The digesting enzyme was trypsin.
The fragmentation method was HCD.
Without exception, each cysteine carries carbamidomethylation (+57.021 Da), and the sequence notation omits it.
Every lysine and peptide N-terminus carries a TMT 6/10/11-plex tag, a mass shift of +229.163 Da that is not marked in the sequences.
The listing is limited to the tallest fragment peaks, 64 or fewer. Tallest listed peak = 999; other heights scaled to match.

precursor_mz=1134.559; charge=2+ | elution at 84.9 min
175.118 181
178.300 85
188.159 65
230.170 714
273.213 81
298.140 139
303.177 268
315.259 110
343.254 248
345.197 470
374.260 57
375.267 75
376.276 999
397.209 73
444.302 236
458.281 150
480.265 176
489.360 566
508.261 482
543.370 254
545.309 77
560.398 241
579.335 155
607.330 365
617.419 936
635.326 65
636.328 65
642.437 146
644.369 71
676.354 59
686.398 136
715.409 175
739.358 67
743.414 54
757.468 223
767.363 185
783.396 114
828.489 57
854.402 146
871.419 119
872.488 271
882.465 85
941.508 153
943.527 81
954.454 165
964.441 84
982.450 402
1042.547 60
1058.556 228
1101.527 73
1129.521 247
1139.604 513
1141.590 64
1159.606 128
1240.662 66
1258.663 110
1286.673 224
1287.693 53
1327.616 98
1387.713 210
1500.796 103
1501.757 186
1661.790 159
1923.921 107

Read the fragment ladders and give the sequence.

The precursor ion (m/z 1134.559, charge 2+) has a neutral mass of 2267.103 Da.

The y ladder begins at 19.018 (water plus a proton) and is read from the C-terminus:
y1 175.118: +156.100 = R
y(n) 303.177: +128.059 = a gap that could be Q, or A + G
y(n) 545.309: +242.132 = a gap that could be E + L/I
y(n) 644.369: +99.060 = V
y(n) 715.409: +71.040 = A
y(n) 941.508: +226.099 = a gap that could be E + P
y(n) 1042.547: +101.039 = T
y(n) 1139.604: +97.057 = P
y(n) 1286.673: +147.069 = F
y(n) 1501.757: +215.084 = a gap that could be N + T, or Q + S
y(n) 1661.790: +160.033 = C(+57.02)
y(n) 1923.921: +262.131 = a gap that could be V + Y
From the last y ion to the intact peptide (MH+): 344.19 = D with the terminal +229.16

b ions, from the N-terminus, starting at a proton (1.007):
b1 345.197: +344.190 = D with the terminal +229.16
b2 508.261: +163.064 = Y
b3 607.330: +99.069 = V
b4 767.363: +160.033 = C(+57.02)
b5 854.402: +87.039 = S
b6 982.450: +128.048 = Q
b7 1129.521: +147.071 = F
b9 1327.616: +198.095 = a gap that could be P + T

So far the sequence reads DYVCSQFPT(226.099 Da)AV(242.132 Da)(128.059 Da)R, with masses in place of the unread parts.

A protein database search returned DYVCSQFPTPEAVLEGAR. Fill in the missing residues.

226.099: PE, 226.095 by calculation
242.132: LE, 242.127 by calculation
128.059: GA, 128.059 by calculation
Whole peptide: calculated 2267.110 Da, measured 2267.103.

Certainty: very high, 99%
Assigned peaks:
  175.118 y1+
  230.170 whole tag
  298.140 int PEA
  303.177 y3+
  345.197 b1+
  397.209 int PEAV
  480.265 a2+
  508.261 b2+
  545.309 y5+
  579.335 a3+
  607.330 b3+
  635.326 y12-NH3++
  644.369 y6+
  715.409 y7+
  767.363 b4+
  854.402 b5+
  941.508 y9+
  954.454 a6+
  964.441 b6-H2O+
  982.450 b6+
  1042.547 y10+
  1101.527 a7+
  1129.521 b7+
  1139.604 y11+
  1286.673 y12+
  1327.616 b9+
  1501.757 y14+
  1661.790 y15+
  1923.921 y17+